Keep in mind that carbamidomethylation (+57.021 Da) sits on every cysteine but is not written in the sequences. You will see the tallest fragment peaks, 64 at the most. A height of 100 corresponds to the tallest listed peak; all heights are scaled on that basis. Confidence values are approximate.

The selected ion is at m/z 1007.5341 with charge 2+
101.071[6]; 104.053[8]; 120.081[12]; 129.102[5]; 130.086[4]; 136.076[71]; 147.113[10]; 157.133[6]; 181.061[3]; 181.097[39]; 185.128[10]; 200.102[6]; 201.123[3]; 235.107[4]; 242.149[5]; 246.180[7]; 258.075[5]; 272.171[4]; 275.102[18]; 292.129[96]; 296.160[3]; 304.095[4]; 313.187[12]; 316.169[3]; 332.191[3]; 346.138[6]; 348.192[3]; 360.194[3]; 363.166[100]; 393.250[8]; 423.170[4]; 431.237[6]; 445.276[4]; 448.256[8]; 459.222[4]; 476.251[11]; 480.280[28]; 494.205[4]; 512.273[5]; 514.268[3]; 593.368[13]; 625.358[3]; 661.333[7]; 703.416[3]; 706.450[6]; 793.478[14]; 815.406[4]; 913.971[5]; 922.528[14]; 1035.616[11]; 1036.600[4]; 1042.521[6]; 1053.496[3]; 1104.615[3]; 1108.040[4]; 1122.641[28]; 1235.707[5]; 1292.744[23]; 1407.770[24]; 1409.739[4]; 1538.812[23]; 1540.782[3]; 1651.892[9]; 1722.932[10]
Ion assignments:
mz,ion
147.113,y1
246.180,y2
393.250,y3
480.280,y4
593.368,y5
706.450,y6
793.478,y7
922.528,y8
1035.616,y9
1122.641,y10
1292.744,y12
1407.770,y13
1538.812,y14
1651.892,y15
1722.932,y16
292.129,b2
363.166,b3
476.251,b4
129.102,y1-H2O
130.086,y1-NH3
275.102,b2-NH3
346.138,b3-NH3
459.222,b4-NH3
448.256,a4
157.133,int AL-CO
185.128,int AL
200.102,int QA
201.123,int LS
235.107,int SF
304.095,int MDG
313.187,int QAL
316.169,int ALM
348.192,int LSF
101.071,imm. Q
104.053,imm. M
120.081,imm. F
136.076,imm. Y
Candidate sequences:
- YQALMDGLSLESLLSFVK (near certain)
Calculated mass: 2013.0493 Da; Mass error: +2.2 ppm; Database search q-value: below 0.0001; Protein: Nardilysin (NRDC, O43847); Precursor neutral mass: 2013.054 Da; Order taken from the database: Y1-Q2, G7-L8

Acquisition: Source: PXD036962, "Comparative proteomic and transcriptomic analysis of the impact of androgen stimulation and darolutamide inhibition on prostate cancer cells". Taxonomy: Homo sapiens. Recorded for this sample: strain: VCaP; material: prostate cancer cell line. Peptides were generated by digestion with trypsin. Data were collected with HCD fragmentation on Q Exactive Plus.